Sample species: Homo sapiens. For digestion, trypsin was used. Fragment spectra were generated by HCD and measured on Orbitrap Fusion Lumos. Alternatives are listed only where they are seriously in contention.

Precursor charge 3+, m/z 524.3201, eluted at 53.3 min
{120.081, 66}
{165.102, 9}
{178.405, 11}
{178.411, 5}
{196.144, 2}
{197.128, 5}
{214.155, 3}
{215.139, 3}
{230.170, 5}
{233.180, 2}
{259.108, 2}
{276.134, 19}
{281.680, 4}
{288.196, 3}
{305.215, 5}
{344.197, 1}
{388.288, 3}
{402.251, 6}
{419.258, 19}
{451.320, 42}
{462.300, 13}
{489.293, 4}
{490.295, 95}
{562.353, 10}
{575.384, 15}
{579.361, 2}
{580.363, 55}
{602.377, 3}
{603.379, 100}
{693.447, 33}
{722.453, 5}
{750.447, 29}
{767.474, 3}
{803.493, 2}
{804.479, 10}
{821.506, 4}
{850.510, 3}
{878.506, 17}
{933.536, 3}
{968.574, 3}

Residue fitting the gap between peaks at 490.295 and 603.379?
A residue mass of 113.084, that of leucine or isoleucine (L/I), matches the observed gap of 113.084.

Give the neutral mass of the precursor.
1569.938 Da, calculated as (m/z − 1.00728) × 3.

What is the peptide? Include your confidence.
1. (tmtpro)-NAIFQLEK(tmtpro), probability 99%

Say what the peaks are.
immonium F 120.081, internal-FQ 276.134, y2-H2O++ 281.680, intact tag 305.215, y4-H2O++ 402.251, b1 419.258, y1 451.320, a2 462.300, b2 490.295, y2-H2O 562.353, a3 575.384, y2 580.363, b3 603.379, y3 693.447, a4 722.453, b4 750.447, y4-H2O 803.493, y4-NH3 804.479, y4 821.506, a5 850.510, b5 878.506, y5 968.574

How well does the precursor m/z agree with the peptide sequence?
The m/z calculates to 524.3198, so the error is +0.6 ppm.

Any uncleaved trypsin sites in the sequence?
It has none.